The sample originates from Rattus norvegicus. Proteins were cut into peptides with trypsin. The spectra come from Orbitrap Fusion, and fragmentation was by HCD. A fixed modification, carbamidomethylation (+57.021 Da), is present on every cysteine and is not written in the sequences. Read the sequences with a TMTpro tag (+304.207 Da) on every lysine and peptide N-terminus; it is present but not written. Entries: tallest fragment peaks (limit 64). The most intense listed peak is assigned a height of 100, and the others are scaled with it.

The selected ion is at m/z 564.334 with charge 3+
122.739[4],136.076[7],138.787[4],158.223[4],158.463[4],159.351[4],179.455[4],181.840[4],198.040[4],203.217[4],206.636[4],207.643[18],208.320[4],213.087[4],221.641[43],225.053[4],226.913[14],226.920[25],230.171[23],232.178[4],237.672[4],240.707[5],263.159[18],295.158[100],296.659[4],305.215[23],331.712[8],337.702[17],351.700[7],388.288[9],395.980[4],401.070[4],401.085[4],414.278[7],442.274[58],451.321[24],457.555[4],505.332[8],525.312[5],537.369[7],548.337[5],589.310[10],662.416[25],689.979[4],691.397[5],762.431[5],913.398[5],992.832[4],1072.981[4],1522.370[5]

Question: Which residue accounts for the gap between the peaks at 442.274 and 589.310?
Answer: The residue matching the gap of 147.036 is methionine (M) with oxidation, residue mass 147.035.

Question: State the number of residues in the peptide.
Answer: Length: 9 residues.

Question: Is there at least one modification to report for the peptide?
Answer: Modified: yes (oxidation on M2).

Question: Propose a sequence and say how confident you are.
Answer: HM[Oxidation]LVLDPNK, probability 90%

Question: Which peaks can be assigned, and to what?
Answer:
213.09: DP internal
221.64: b1++
295.16: b2++
305.22: intact tag
331.71: y3++
351.70: b3++
414.28: a1
442.27: b1
451.32: y1
525.31: b2-CH4SO
548.34: y2-NH3
589.31: b2
662.42: y3

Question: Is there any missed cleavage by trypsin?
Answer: None were missed.